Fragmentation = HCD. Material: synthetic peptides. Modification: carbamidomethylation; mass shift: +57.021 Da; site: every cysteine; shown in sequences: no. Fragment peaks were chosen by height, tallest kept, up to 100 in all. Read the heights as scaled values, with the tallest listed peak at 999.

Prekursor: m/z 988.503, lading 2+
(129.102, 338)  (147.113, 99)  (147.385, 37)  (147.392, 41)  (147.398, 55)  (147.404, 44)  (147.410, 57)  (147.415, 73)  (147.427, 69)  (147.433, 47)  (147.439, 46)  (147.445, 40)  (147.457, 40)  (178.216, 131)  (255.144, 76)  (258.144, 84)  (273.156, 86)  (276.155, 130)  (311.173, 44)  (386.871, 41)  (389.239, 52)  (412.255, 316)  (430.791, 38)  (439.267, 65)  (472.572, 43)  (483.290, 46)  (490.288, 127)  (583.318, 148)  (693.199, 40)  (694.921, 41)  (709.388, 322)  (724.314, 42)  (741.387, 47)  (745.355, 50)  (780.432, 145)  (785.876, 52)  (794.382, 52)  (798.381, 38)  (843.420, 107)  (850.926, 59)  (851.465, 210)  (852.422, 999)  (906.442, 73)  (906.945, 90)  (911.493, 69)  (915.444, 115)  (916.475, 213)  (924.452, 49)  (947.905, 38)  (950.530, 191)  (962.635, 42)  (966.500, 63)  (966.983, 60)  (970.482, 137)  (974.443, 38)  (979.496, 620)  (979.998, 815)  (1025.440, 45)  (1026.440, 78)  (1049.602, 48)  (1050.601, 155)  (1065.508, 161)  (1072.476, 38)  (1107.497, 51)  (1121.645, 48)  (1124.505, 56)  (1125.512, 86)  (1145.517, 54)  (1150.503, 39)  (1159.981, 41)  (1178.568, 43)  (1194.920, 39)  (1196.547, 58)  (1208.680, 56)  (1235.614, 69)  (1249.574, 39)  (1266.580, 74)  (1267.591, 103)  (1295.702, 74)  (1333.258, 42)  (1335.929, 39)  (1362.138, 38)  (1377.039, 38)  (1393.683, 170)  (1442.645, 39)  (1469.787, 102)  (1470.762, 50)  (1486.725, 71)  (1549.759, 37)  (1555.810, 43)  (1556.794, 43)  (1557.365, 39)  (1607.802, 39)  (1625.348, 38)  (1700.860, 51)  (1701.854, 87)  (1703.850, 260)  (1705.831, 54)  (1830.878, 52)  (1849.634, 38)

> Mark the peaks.
y1 (147.11); y2 (276.16); y3 (389.24); y4 (490.29); y11 (1065.51); y13 (1235.61); y15 (1393.68); y17 (1549.76); y19 (1703.85); y19^2+ (852.42); y20^2+ (916.48); b3 (273.16); b7 (583.32); b9 (741.39); b11 (911.49); b18 (1486.73); b19^2+ (794.38); b20 (1700.86); b20^2+ (850.93); b21^2+ (915.44); y1-H2O (129.10); y2-H2O (258.14); y19-H2O^2+ (843.42); b3-H2O (255.14); b19-NH3^2+ (785.88); b21-H2O^2+ (906.44); b21-NH3^2+ (906.95); prec-H2O^2+ (979.50); prec-NH3^2+ (980.00); int(PGGV) (311.17); b20 M+1 (1701.85)

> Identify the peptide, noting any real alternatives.
GSKPGGVGTGLGGSSGTETLEK
Assignment confidence: near certain

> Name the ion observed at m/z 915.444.
The identity of the m/z 915.444 peak is b21^2+: the first 21 residues (GSKPGGVGTGLGGSSGTETLE), charge 2+.

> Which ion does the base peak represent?
The peak at m/z 852.422 is y19^2+: the last 19 residues (PGGVGTGLGGSSGTETLEK), charge 2+.

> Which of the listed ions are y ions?
y1, y2, y3, y4, y11, y13, y15, y17, y19 and y20.